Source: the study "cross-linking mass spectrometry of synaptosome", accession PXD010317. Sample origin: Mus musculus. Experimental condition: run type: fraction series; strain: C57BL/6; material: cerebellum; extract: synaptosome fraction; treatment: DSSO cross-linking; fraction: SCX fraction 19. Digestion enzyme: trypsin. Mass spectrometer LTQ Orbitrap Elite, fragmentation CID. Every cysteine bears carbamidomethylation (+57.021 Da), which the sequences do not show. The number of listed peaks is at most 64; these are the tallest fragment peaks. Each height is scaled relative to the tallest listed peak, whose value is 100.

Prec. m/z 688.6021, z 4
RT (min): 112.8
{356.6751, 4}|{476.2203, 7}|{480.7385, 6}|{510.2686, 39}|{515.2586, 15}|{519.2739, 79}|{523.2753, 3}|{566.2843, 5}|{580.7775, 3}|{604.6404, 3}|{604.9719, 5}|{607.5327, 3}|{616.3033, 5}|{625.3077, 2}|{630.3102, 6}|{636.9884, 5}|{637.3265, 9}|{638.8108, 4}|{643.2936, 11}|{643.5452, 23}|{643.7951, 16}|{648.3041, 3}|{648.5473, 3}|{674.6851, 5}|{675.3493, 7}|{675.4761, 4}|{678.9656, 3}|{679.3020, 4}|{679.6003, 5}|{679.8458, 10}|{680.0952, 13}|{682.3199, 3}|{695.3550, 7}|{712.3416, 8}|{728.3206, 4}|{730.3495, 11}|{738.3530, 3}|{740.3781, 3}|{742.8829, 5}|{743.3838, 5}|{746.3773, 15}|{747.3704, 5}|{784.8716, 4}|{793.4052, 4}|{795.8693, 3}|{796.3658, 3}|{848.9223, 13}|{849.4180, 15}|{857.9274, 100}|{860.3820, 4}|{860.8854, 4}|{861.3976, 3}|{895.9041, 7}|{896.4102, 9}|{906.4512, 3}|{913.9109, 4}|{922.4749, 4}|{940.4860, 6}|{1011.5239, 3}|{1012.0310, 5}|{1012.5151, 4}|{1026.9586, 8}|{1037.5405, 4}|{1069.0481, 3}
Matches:
- LRAEPEDHYFLLTEPPLNTPENR 0.90
Mods: none | Bonds covered: 8 of 22 | Source protein: Actin-related protein 3 (Actr3, Q99JY9) | Residues: 101-123 | Organism: Mus musculus | Neutral mass: 2750.379 Da | Peptide ends: one end was not made by the enzyme | Order not fixed by the main ion series: L1-L12, P20-R23
Fragment matches: y6-H2O²⁺ 356.6751; y9-H2O²⁺ 510.2686; y4 515.2586; y9²⁺ 519.2739; b15³⁺ 604.6404; b15³⁺ 13C 604.9719; y5 616.3033; y11-H2O²⁺ 625.3077; b16³⁺ 636.9884; b16³⁺ 13C 637.3265; b17³⁺ 674.6851; y6-H2O 712.3416; y6 730.3495; b12²⁺ 742.8829; b12²⁺ 13C 743.3838; b19³⁺ 746.3773; b13²⁺ 793.4052; b14-H2O²⁺ 848.9223; b14-NH3²⁺ 849.4180; b14²⁺ 857.9274; b15²⁺ 906.4512; y8-H2O 922.4749; y8 940.4860; b17²⁺ 1011.5239; b17²⁺ 13C 1012.0310; y9 1037.5405